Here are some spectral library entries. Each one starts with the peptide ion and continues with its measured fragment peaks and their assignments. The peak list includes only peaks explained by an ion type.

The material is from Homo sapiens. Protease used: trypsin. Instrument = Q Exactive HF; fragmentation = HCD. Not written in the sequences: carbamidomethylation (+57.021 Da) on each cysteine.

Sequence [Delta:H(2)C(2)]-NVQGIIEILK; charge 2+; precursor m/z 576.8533
129.102	35	y1-H2O
130.086	27	y1-NH3
141.065	10	b1
147.112	49	y1
186.087	11	int(QG)
212.139	100	a2
215.139	16	int(IE-CO)
227.175	9	int(II)
240.134	36	b2
243.133	38	int(IE)
260.196	29	y2
284.196	16	int(GII)
299.171	22	int(QGI)
356.217	19	int(IIE)
373.280	15	y3
413.238	29	int(GIIE)
425.214	8	b4
502.322	20	y4
615.405	16	y5
785.509	20	y7
896.541	17	y8-NH3
913.569	9	y8
Confidence in the match: probable

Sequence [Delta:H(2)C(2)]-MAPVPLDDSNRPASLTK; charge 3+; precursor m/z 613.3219
129.102	18	y1-H2O
130.068	100	a1
130.086	12	y1-NH3
147.112	21	y1
158.063	20	b1
169.133	63	int(PV-CO)
183.149	33	int(PL-CO)
197.128	19	int(PV)
201.105	47	a2
211.144	10	int(PL)
229.100	37	b2
230.150	6	y2-H2O
248.160	16	y2
326.170	10	int(PLD)
441.197	8	int(PLDD)
544.786	5	y10++
602.300	6	y11++
616.366	6	y6
658.842	10	y12++
698.363	6	y13-H2O++
707.368	33	y13++
973.538	9	y9
1088.569	10	y10
1203.596	21	y11
1316.678	12	y12
1413.731	22	y13
Confidence in the match: probable